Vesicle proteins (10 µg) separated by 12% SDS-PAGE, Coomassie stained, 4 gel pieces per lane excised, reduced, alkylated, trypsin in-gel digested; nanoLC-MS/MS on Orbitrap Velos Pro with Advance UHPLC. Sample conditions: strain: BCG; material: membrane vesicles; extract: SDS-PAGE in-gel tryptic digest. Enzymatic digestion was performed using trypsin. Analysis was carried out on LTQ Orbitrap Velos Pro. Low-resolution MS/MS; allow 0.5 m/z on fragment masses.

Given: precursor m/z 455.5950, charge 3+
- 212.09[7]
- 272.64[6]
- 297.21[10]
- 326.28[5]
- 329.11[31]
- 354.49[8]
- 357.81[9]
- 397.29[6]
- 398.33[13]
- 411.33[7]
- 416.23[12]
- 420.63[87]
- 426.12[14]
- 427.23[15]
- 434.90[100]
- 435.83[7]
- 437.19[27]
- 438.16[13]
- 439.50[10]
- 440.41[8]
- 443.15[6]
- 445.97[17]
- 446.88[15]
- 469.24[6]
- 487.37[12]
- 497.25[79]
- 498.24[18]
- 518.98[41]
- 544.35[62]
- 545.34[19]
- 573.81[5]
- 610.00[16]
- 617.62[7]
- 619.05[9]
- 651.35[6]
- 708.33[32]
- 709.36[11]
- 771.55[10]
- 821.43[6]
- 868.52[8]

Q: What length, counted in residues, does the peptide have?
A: Length: 14 residues.

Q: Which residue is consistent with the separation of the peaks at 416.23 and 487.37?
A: The residue mass of alanine (A) is 71.04, which matches the gap of 71.14.

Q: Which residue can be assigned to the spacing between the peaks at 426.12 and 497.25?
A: With a residue mass of 71.04, alanine (A) matches the gap of 71.13.

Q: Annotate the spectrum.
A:
416.23  y3 +IRK
487.37  y4 +A
544.35  y5 +G
272.64  y5^2+
357.81  y7^2+ +GI
771.55  y8 +G
868.52  y9 +P
434.90  y9^2+
518.98  y11^2+ +PA
329.11  b3 +RGD
426.12  b4 +P
497.25  b5 +A
651.35  b7 +PG
326.28  b7^2+
708.33  b8 +G
821.43  b9 +I
411.33  b9^2+
610.00  b13^2+
398.33  y3-18
498.24  b5 isotope
545.34  y5 isotope
709.36  b8 isotope

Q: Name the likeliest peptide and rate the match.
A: RGDPAPGGIGAIRK
Confidence: 0.99

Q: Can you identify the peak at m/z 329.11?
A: Peak at m/z 329.11, assigned b3: the first 3 residues (RGD), charge 1+.

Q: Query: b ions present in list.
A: b3, b4, b5, b7, b8, b9 and b13.

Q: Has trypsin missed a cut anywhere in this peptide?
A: Cleavage did not occur after R1 and R13; the total is 2.

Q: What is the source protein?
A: Polyketide cyclase / dehydrase and lipid transport (A4S10_02019, A0A045HGK5), residues 47 to 60; the same sequence is also encoded elsewhere (other genes: 1).